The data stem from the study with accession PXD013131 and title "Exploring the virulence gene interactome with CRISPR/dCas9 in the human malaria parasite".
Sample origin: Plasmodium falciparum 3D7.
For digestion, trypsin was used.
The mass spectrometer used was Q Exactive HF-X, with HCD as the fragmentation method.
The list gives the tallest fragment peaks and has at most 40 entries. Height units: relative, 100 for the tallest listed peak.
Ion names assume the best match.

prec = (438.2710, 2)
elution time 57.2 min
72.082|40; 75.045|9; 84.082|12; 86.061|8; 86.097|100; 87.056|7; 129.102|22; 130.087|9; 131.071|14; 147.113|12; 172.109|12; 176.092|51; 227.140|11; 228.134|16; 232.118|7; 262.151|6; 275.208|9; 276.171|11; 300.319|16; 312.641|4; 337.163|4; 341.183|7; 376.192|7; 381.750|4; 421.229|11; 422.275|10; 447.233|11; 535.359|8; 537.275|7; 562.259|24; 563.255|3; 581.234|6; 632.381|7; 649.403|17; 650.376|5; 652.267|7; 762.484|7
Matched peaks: 147.11 is y1, 275.21 is y2, 422.28 is y3, 535.36 is y4, 649.40 is y5, 762.48 is y6, 381.75 is y6^2, 227.14 is b2, 341.18 is b3, 129.10 is y1-18, 130.09 is y1-17, 632.38 is y5-17, 86.06 is a1, 228.13 is int. LN, 276.17 is int. FK, 84.08 is immonium K-17, 86.10 is immonium L/I, 87.06 is immonium N
Call: [+42.0106]-ALNIFKK, firm
Mods: acetylation on the N-terminus
Elemental formula: C42H70N10O10
Theoretical neutral mass: 874.5276 Da
Precursor error: -0.2 ppm
Share of listed intensity explained: 53%
Bonds covered: 6 of 6
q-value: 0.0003
From protein: RNA-binding protein, putative (PF3D7_1330800, Q8IE18)
Location: 2-8
Organism: Plasmodium falciparum
Measured neutral mass: 874.527 Da